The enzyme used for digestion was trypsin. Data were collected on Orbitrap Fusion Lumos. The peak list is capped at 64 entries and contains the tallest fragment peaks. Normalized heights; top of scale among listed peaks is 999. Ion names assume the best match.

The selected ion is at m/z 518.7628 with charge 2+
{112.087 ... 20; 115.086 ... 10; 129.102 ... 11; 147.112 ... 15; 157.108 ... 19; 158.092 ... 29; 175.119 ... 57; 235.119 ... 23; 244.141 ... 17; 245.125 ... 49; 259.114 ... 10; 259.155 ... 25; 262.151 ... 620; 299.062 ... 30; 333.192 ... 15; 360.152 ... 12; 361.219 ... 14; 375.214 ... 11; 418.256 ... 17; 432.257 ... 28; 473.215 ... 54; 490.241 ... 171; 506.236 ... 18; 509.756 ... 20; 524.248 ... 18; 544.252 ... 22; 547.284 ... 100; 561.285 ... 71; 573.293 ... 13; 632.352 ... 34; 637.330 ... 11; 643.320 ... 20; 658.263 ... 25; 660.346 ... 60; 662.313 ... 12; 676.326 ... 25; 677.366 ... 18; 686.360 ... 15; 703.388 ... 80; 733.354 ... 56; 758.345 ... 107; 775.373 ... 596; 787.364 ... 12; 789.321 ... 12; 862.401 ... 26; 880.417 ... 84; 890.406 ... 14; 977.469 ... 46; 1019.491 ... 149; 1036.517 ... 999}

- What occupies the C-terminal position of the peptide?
  Arginine, i.e. R.

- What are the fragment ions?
  175.12 y1, 262.15 y2, 547.28 y5, 662.31 y6, 733.35 y7, 880.42 y8, 375.21 b3, 490.24 b4, 660.35 b6, 775.37 b7, 862.40 b8, 157.11 y1-H2O, 158.09 y1-NH3, 244.14 y2-H2O, 245.13 y2-NH3, 360.15 y3-NH3, 473.22 b4-NH3, 544.25 b5-NH3, 643.32 b6-NH3, 758.35 b7-NH3, 632.35 a6, 509.76 precursor-H2O++, 1036.52 precursor, 112.09 immonium R-NH3

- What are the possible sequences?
    RFADAVDSR: near certain, 99%

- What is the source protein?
  Hemocyanin/hexamerin middle domain-containing protein (g.40478, A0A1B6FQ89, Cuerna arida), residues 325 to 333; it is shared, with other genes numbering 1.